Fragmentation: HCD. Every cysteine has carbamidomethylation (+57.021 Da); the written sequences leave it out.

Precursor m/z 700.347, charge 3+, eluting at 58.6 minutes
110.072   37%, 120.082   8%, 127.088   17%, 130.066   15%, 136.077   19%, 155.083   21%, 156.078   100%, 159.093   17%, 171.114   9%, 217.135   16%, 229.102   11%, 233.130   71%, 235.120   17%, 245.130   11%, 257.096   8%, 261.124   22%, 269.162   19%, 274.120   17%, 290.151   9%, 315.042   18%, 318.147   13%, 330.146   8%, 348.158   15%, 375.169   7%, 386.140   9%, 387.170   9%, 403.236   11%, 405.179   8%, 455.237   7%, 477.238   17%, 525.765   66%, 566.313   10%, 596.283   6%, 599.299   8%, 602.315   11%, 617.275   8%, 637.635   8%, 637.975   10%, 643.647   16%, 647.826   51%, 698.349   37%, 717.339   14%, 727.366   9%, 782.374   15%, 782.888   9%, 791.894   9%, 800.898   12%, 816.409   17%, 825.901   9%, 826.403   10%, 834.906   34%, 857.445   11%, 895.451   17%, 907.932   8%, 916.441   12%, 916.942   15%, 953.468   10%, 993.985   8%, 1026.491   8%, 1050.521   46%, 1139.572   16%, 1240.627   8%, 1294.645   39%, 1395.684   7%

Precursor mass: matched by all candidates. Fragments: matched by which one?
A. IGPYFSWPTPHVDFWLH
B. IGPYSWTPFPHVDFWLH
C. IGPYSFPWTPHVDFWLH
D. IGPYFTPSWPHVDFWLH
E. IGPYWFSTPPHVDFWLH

B

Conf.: confident, 99%
Assignments:
| m/z | ion |
|---|---|
| 110.072 | immonium H |
| 120.082 | immonium F |
| 127.088 | GP-CO internal |
| 136.077 | immonium Y |
| 155.083 | GP internal |
| 156.078 | y1 |
| 159.093 | immonium W |
| 171.114 | b2 |
| 217.135 | PF-CO internal |
| 233.130 | PY-CO internal |
| 235.120 | PH internal |
| 245.130 | PF internal |
| 261.124 | PY internal |
| 269.162 | y2 |
| 274.120 | SW internal |
| 318.147 | GPY internal |
| 330.146 | PYS-H2O internal |
| 348.158 | PYS internal |
| 375.169 | SWT internal |
| 405.179 | GPYS internal |
| 477.238 | y7(2+) |
| 525.765 | y8(2+) |
| 596.283 | PHVDF internal |
| 599.299 | y9(2+) |
| 602.315 | y4 |
| 643.647 | y15(3+) |
| 647.826 | y10(2+) |
| 698.349 | y11(2+) |
| 717.339 | y5 |
| 816.409 | y6 |
| 825.901 | y13-H2O(2+) |
| 826.403 | y13-H2O(2+) iso1 |
| 834.906 | y13(2+) |
| 916.441 | y14(2+) |
| 916.942 | y14(2+) iso1 |
| 953.468 | y7 |
| 1050.521 | y8 |
| 1294.645 | y10 |
| 1395.684 | y11 |